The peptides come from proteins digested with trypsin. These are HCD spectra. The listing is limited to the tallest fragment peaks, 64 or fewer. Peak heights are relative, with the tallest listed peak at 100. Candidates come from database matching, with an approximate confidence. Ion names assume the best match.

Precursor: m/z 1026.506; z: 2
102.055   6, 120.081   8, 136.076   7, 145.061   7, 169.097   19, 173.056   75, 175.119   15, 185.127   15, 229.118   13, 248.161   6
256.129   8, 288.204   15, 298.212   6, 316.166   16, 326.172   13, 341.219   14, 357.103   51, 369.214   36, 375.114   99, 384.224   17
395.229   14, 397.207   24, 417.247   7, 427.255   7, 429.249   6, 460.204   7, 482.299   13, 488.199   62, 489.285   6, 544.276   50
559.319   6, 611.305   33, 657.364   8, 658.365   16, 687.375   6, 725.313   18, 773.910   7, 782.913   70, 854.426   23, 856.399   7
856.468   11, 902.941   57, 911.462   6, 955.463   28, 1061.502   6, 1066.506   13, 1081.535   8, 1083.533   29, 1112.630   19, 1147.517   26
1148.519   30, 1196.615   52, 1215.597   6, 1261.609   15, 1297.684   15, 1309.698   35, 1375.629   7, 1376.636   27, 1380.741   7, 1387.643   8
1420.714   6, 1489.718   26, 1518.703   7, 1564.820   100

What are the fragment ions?
102.055 imm E, 120.081 imm F, 145.061 a(1), 173.056 b(1), 185.127 int AI, 229.118 int DL, 248.161 y(2), 256.129 int PSA, 298.212 int AIL, 326.172 int DLP, 357.103 b(3)-18, 369.214 int LPSA, 375.114 b(3), 395.229 y(3), 460.204 a(4), 482.299 int PSAIL, 488.199 b(4), 611.305 y(5), 725.313 b(7)-18, 773.910 y(15)-18^2, 782.913 y(15)^2, 854.426 y(8), 856.399 b(8), 955.463 y(9), 1066.506 y(10)-17, 1083.533 y(10), 1196.615 y(11), 1309.698 y(12), 1380.741 y(13), 1564.820 y(15)

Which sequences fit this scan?
[Carbamyl]-ESDLPSAILQTSGVSEFTK
Estimated probability: 0.99

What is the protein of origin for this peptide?
Cell division cycle 5-like protein (CDC5L, Q99459), residues 272 to 290.

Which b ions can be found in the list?
b1, b3, b4 and b8.